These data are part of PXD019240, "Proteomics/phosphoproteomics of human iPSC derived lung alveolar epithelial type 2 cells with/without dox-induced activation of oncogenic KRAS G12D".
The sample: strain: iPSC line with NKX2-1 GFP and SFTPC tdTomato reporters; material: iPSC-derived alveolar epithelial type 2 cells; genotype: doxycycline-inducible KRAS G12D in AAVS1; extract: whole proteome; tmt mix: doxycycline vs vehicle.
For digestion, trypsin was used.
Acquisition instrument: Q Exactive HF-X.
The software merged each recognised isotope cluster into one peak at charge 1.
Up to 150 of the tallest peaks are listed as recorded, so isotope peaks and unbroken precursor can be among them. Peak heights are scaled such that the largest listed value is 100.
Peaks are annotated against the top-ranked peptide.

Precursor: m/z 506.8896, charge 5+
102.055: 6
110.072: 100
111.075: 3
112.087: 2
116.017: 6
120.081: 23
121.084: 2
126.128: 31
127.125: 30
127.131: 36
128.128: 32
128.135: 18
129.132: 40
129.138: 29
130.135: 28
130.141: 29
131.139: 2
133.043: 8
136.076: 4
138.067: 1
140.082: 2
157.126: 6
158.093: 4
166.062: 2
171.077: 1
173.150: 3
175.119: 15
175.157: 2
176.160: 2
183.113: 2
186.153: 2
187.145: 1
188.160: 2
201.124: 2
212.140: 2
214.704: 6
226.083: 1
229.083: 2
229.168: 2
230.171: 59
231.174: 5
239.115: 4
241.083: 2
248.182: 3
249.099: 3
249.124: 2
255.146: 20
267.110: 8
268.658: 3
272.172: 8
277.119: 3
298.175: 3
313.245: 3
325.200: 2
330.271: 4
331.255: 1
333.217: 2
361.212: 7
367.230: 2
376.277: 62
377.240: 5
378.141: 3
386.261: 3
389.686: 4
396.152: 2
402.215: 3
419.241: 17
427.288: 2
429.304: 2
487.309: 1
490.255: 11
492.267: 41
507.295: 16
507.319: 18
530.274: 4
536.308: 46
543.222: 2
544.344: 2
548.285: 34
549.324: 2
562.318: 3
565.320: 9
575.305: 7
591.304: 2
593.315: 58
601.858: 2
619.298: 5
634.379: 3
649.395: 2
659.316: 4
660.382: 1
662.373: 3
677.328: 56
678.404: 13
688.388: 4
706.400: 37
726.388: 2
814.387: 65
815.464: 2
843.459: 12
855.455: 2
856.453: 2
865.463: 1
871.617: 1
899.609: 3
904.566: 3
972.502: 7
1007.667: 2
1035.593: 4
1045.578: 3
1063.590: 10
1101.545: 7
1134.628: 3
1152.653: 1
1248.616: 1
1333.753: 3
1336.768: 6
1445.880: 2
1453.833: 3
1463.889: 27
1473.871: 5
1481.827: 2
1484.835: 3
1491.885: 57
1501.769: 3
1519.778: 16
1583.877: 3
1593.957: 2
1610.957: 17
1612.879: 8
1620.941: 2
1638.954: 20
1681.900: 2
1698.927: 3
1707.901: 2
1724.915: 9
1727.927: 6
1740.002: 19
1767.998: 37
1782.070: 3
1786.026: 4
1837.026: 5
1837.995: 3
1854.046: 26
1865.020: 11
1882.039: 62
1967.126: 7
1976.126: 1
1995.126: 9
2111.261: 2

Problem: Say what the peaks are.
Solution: b_10 at 1882.039; y_1 at 376.277; cleaved tag at 230.171; b_7 at 1491.885; y_2 at 536.308; tag reporter at 129.132; b_9 at 1767.998; tag reporter at 127.131; tag reporter at 128.128; tag reporter at 126.128; tag reporter at 127.125; tag reporter at 130.141; tag reporter at 129.138; tag reporter at 130.135; a_7 at 1463.889; a_10 at 1854.046; immonium F at 120.081; b_8 at 1638.954; a_9 at 1740.002; tag reporter at 128.135; a_8 at 1610.957; b_10-NH3 at 1865.020; b_2 at 490.255; b_5 at 1063.590; b_11 at 1995.126; immonium C(cam) at 133.043; a_11 at 1967.126; b_1 at 361.212; immonium E at 102.055; b_7-H2O at 1473.871; cleaved tag+i at 231.174; b_3 at 619.298; a_5 at 1035.593; b_5-H2O at 1045.578; y_2^2 at 268.658; int. K(tmt)FE at 634.379; b_6 at 1134.628; y_3 at 649.395; immonium F+i at 121.084; b_8-H2O at 1620.941; y_3^2 at 325.200; a_3 at 591.304; a_1 at 333.217; tag reporter at 131.139

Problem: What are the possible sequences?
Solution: {"(tmt)-MEESK(tmt)AK(tmt)FENLC(cam)K(tmt)": 0.99}

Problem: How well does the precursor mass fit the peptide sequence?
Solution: That is an error of +0.4 ppm, since the calculated m/z is 506.8894.

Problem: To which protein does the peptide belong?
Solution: Heat shock protein HSP 90-beta (HSP90AB1, P08238), residues 553 to 565.

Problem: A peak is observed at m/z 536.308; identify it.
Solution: The peak at m/z 536.308 comes from y_2, that is, the last 2 residues (CK), charge 1+.

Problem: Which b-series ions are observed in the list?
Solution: b1, b2, b3, b5, b6, b7, b8, b9, b10 and b11.